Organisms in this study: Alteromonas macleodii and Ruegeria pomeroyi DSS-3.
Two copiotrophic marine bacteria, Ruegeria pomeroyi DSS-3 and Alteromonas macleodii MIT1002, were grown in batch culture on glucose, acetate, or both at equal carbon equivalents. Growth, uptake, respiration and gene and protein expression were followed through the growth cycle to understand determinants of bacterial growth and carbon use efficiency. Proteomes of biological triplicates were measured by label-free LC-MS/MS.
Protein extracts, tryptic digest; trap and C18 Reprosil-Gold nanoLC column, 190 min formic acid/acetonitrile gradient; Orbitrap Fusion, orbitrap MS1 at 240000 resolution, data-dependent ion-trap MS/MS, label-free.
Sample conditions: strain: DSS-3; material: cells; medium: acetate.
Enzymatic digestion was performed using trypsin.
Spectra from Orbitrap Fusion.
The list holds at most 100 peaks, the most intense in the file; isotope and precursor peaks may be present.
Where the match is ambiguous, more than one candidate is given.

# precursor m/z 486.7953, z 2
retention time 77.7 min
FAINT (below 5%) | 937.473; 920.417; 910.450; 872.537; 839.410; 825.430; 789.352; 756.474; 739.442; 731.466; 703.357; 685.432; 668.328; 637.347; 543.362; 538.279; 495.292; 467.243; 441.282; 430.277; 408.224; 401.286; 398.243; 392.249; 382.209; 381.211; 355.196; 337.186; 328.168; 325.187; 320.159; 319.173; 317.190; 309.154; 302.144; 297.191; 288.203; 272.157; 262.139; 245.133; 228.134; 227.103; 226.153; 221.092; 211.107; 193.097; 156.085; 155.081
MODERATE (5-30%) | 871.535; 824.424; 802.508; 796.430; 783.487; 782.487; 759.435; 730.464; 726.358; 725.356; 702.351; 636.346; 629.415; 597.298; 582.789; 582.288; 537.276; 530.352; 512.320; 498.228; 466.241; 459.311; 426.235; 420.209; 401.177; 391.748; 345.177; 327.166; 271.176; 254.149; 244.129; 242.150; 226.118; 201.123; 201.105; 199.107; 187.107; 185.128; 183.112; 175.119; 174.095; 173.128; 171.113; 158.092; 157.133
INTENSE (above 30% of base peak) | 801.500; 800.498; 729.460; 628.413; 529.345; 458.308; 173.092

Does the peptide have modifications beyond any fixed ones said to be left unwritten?
No, nothing to report.

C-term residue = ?
The residue is arginine (R).

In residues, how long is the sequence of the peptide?
10 residues long.

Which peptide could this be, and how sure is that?
TAATVAGLLR
Estimated confidence: 0.99

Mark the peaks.
175.119 y1 +R, 288.203 y2 +L, 401.286 y3 +L, 458.308 y4 +G, 529.345 y5 +A, 628.413 y6 +V, 729.460 y7 +T, 800.498 y8 +A, 871.535 y9 +A, 173.092 b2 +TA, 244.129 b3 +A, 345.177 b4 +T, 158.092 y1-NH3, 271.176 y2-NH3, 441.282 y4-NH3, 512.320 y5-NH3, 782.487 y8-H2O, 391.748 y8-H2O++, 155.081 b2-H2O, 226.118 b3-H2O, 327.166 b4-H2O, 426.235 b5-H2O, 171.113 int VA, 173.128 int TV-CO, 183.112 int TV-H2O, 201.123 int TV, 228.134 int VAG, 242.150 int AGL, 174.095 b2 M+1, 245.133 b3 M+1, 328.168 b4-H2O M+1, 392.249 y8-H2O++ M+1, 459.311 y4 M+1, 530.352 y5 M+1, 629.415 y6 M+1, 730.464 y7 M+1, 731.466 y7 M+2, 783.487 y8-H2O M+1, 801.500 y8 M+1, 802.508 y8 M+2, 872.537 y9 M+1
Probable second peptide in the scan: REDPVAGVVAFSGR (3+, m/z 487.26): 319.173 y3, 401.177 b3, 466.241 y4, 498.228 b4, 537.276 y5, 597.298 b5, 636.346 y6, 725.356 b7, 824.424 b8